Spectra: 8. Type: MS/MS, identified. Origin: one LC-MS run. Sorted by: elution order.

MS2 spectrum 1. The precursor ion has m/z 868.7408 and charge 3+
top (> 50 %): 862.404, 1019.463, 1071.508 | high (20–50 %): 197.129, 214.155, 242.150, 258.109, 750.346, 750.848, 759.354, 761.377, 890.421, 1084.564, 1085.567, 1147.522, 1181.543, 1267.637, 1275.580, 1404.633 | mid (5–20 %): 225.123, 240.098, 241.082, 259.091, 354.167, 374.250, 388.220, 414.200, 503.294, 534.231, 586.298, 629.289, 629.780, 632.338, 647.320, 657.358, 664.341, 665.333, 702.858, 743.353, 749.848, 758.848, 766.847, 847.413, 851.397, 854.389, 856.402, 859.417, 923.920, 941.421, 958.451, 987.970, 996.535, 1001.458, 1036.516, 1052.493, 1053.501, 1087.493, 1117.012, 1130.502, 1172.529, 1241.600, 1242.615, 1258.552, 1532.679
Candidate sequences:
#1 QLEEEKNSLQEQQEEEEEARK picked at isotope +1 90%
Mods: none
Elemental formula: C105H171N31O46
Species: Homo sapiens
Observed mass: 2603.201 Da (M+1 peak)
Residues whose order the peaks leave open: Q1-L2, N7-S8, A19-K21
Annotation: 214.155: a_2, 225.123: b_2-NH3, 240.098: internal QE-H2O, 241.082: internal EE-H2O, 242.150: b_2, 258.109: internal QE, 259.091: internal EE, 354.167: b_3-NH3, 374.250: y_3, 503.294: y_4, 629.780: y_10-NH3++, 632.338: y_5, 761.377: y_6, 766.847: y_12++, 854.389: b_7-NH3, 862.404: precursor-H2O+++, 890.421: y_7, 923.920: y_15++, 941.421: b_8-NH3, 958.451: b_8, 987.970: y_16++, 1001.458: y_8-H2O, 1019.463: y_8, 1052.493: y_17++, 1117.012: y_18++, 1130.502: y_9-NH3, 1147.522: y_9, 1172.529: y_19-H2O++, 1181.543: y_19++, 1258.552: y_10-NH3, 1275.580: y_10, 1404.633: y_11, 1532.679: y_12

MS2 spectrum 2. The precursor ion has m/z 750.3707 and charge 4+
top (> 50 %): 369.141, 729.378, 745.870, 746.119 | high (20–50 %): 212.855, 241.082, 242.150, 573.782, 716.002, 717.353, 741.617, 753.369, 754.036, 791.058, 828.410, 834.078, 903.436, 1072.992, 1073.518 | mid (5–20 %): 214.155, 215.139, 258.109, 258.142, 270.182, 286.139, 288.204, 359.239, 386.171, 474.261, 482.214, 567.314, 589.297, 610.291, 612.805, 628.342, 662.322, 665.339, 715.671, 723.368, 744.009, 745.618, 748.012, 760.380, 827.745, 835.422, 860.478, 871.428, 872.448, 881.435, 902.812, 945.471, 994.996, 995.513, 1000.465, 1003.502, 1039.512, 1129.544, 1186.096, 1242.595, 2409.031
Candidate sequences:
#1 QEQLQLINNQLREEDDKWQDDLAR picked at isotope +1 85%
Mods: none
Elemental formula: C126H201N39O46
Species: Homo sapiens
Observed mass: 2997.454 Da (M+1 peak)
Residues whose order the peaks leave open: Q1-E2, L4-Q5, N8-D15, D16-K17, L22-R24
Annotation: 214.155: internal QL-CO, 241.082: b_2-NH3, 242.150: internal QL, 258.109: b_2, 359.239: y_3, 369.141: b_3-NH3, 386.171: b_3, 474.261: y_4, 573.782: y_9++, 589.297: y_5, 610.291: b_5-NH3, 715.671: y_17+++, 716.002: y_17+++ isotope, 717.353: y_6, 723.368: b_6-NH3, 745.618: precursor-H2O++++, 745.870: precursor-NH3++++, 746.119: precursor-NH3++++ isotope, 753.369: y_18+++, 791.058: y_19+++, 871.428: y_21+++, 903.436: y_7, 1039.512: b_17-NH3++, 1072.992: y_17++, 1129.544: y_18++, 1186.096: y_19++

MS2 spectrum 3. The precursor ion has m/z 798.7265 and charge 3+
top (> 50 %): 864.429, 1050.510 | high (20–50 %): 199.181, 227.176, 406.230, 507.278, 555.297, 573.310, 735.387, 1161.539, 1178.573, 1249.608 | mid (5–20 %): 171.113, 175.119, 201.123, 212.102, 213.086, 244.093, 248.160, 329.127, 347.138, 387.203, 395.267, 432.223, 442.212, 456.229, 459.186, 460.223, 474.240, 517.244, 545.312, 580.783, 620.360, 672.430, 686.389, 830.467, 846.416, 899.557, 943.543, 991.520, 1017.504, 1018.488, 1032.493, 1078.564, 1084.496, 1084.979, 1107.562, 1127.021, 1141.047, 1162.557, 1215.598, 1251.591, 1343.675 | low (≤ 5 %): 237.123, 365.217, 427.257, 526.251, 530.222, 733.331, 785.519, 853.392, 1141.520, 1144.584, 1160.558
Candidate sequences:
#1 LLC(cam)SVIGGTDQAQWEDITGTTK picked at isotope +1 90%
Mods: carbamidomethylation on C3
Elemental formula: C102H165N27O37S
Species: Homo sapiens
Observed mass: 2393.158 Da (M+1 peak)
Residues whose order the peaks leave open: G7-Q11, G19-T20, T21-K22
Annotation: 171.113: internal IG, 199.181: a_2, 227.176: b_2, 244.093: internal DQ, 248.160: y_2, 329.127: internal C(cam)SV-H2O, 347.138: internal C(cam)SV, 387.203: b_3, 406.230: y_4, 456.229: b_4-H2O, 460.223: internal LC(cam)SV, 474.240: b_4, 507.278: y_5, 517.244: y_9-NH3++, 545.312: a_5, 555.297: b_5-H2O, 573.310: b_5, 580.783: y_10-H2O++, 620.360: y_6, 686.389: b_6, 735.387: y_7, 846.416: y_8-H2O, 864.429: y_8, 1032.493: y_9-H2O, 1050.510: y_9, 1144.584: b_11, 1160.558: y_10-H2O, 1161.539: y_10-NH3, 1178.573: y_10, 1215.598: b_12, 1249.608: y_11, 1343.675: b_13

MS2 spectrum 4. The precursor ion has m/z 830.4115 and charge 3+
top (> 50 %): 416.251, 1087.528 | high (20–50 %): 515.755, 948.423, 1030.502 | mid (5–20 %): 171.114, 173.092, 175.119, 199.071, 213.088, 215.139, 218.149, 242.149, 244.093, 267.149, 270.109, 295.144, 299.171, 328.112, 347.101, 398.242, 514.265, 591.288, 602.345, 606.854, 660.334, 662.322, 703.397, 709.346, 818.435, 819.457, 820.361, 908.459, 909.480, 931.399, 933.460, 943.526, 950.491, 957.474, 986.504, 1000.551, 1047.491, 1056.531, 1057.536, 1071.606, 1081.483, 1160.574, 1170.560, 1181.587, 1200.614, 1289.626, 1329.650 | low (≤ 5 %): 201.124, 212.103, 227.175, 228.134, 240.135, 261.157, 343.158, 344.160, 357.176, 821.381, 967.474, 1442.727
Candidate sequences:
#1 GPYTLQGLLGC(cam)ELGPDN(deam)TSVPTAK 99%
Mods: carbamidomethylation on C11 and deamidation on N17
Elemental formula: C108H173N27O38S
Species: Homo sapiens
Observed mass: 2488.213 Da
Residues whose order the peaks leave open: G1-Q6, G7-L9, S19-V20, P21-T22, A23-K24
Annotation: 171.114: internal GL, 173.092: internal TA, 201.124: y_2-NH3, 213.088: internal PD, 215.139: internal TL, 218.149: y_2, 227.175: internal LL, 242.149: internal LQ, 270.109: internal GPD, 299.171: internal LQG, 328.112: internal PDN(deam), 347.101: internal GC(cam)E, 398.242: y_4-H2O, 416.251: y_4, 514.265: b_5-H2O, 515.755: y_10++, 602.345: y_6, 660.334: b_6, 703.397: y_7, 818.435: y_8, 821.381: y_16-H2O++, 933.460: y_9, 943.526: b_9, 1000.551: b_10, 1030.502: y_10, 1087.528: y_11, 1160.574: b_11, 1200.614: y_12, 1289.626: b_12, 1329.650: y_13

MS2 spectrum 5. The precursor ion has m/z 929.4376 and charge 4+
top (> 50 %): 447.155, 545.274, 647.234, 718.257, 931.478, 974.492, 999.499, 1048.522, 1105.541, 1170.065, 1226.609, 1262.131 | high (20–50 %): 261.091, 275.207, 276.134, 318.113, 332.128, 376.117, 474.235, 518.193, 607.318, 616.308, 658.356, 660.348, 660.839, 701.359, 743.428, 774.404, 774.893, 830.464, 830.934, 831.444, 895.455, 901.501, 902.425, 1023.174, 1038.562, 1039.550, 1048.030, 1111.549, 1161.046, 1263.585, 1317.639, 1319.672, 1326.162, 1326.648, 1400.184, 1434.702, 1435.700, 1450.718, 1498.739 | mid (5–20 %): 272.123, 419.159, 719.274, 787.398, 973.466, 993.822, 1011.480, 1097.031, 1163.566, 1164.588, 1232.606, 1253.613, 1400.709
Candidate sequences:
#1 ADMEAEAPTFQALEDFSAELIDSGHHASPEIEKK picked at isotope +1 90%
Mods: none
Elemental formula: C161H245N41O58S
Species: Homo sapiens
Observed mass: 3713.721 Da (M+1 peak)
Residues whose order the peaks leave open: A1-M3, P8-F10, S17-A18, S23-H25, P29-E32
Annotation: 261.091: internal ME, 272.123: internal AEA, 275.207: y_2, 276.134: internal FQ, 318.113: b_3, 332.128: internal MEA, 376.117: internal DME, 419.159: a_4, 447.155: b_4, 474.235: internal PTFQ, 518.193: b_5, 545.274: internal PTFQA, 647.234: b_6, 658.356: internal PTFQAL, 660.348: y_12++, 743.428: y_6, 774.404: y_14++, 830.464: y_7, 830.934: y_15++, 895.455: y_16++, 901.501: y_8, 974.492: y_18++, 999.499: y_27+++, 1023.174: y_28+++, 1038.562: y_9, 1048.030: y_19++, 1097.031: y_20-NH3++, 1105.541: y_20++, 1161.046: y_21-H2O++, 1170.065: y_21++, 1226.609: y_22++, 1253.613: y_23-NH3++, 1262.131: y_23++, 1317.639: y_24-NH3++, 1319.672: y_12, 1326.162: y_24++, 1434.702: y_13, 1435.700: y_13 isotope, 1498.739: y_27++

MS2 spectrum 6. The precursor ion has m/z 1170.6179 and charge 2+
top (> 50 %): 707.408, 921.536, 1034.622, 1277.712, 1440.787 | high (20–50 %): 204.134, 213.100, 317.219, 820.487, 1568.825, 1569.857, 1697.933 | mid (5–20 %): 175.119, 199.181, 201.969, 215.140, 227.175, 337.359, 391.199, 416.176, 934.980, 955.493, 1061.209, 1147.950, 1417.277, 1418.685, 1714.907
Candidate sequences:
#1 IITGQEEGAYGWITINYLLGK picked at isotope +1 90%
Mods: none
Elemental formula: C109H167N25O32
Species: Homo sapiens
Observed mass: 2339.221 Da (M+1 peak)
Residues whose order the peaks leave open: T3-E7, G8-A9, G11-W12, N16-L18, G20-K21
Annotation: 199.181: a_2, 204.134: y_2, 215.140: internal IT, 227.175: b_2, 317.219: y_3, 391.199: internal INY, 416.176: internal TGQE, 707.408: y_6, 820.487: y_7, 921.536: y_8, 1034.622: y_9, 1277.712: y_11, 1418.685: b_13, 1440.787: y_12, 1568.825: y_14

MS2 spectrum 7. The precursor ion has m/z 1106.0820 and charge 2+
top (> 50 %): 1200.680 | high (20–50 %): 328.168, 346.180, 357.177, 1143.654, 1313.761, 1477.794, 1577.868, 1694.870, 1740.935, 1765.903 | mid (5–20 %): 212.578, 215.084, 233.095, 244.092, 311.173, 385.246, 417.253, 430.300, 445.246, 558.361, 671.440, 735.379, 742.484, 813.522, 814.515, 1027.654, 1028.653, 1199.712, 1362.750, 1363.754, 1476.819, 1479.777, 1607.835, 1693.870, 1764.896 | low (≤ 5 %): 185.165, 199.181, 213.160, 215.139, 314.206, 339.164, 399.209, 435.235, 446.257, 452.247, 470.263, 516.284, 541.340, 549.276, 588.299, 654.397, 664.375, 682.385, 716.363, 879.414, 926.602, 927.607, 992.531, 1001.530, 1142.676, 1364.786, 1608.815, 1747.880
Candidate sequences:
#1 ENLIYTYIGPVLVSVNPYR picked at isotope +1 90%
Mods: none
Elemental formula: C104H160N24O29
Species: Homo sapiens
Observed mass: 2210.149 Da (M+1 peak)
Residues whose order the peaks leave open: E1-N2, P10-V13, S14-V15, P17-R19
Annotation: 185.165: internal VL-CO, 213.160: internal VL, 244.092: b_2, 311.173: internal VNP, 339.164: b_3-H2O, 357.177: b_3, 435.235: y_3, 452.247: b_4-H2O, 470.263: b_4, 549.276: y_4, 716.363: b_6-H2O, 735.379: y_6, 1143.654: y_10, 1200.680: y_11, 1313.761: y_12, 1476.819: y_13, 1577.868: y_14, 1740.935: y_15

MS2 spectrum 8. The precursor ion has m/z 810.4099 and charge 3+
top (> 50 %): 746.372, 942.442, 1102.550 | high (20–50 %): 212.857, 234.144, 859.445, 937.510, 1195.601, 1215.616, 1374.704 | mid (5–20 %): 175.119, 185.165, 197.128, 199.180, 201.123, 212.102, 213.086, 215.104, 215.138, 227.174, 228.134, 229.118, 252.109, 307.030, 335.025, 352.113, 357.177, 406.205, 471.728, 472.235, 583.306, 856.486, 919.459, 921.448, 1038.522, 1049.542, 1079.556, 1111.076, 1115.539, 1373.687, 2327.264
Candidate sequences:
#1 LHAVEFNMLSALNEIYSYVSK picked at isotope +1 90%
Mods: none
Elemental formula: C111H170N26O33S
Species: Homo sapiens
Observed mass: 2428.208 Da (M+1 peak)
Residues whose order the peaks leave open: L1-N7, S10-A11, N13-E14, S17-V19, S20-K21
Annotation: 201.123: internal LS, 228.134: internal LN, 229.118: internal VE, 234.144: y_2, 357.177: internal LNE, 406.205: b_7++, 471.728: b_8++, 583.306: y_5, 746.372: y_6, 859.445: y_7, 942.442: b_8, 1038.522: b_9-NH3, 1102.550: y_9, 1195.601: b_11-H2O, 1215.616: y_10, 1373.687: y_12

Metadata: Organism of origin: Homo sapiens. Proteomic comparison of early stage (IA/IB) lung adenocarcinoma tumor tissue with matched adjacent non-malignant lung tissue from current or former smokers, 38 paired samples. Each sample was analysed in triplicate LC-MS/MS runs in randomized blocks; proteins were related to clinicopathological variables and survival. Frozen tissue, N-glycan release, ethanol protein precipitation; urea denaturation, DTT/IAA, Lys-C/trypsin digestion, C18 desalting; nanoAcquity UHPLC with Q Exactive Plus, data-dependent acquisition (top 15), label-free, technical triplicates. Sample details: material: lung tissue; clinical group: adjacent non-malignant lung tissue; method: nanoLC-MS/MS, Q Exactive Plus, data-dependent, label-free. Protease for the digest: trypsin. Tandem mass spectra were obtained by HCD.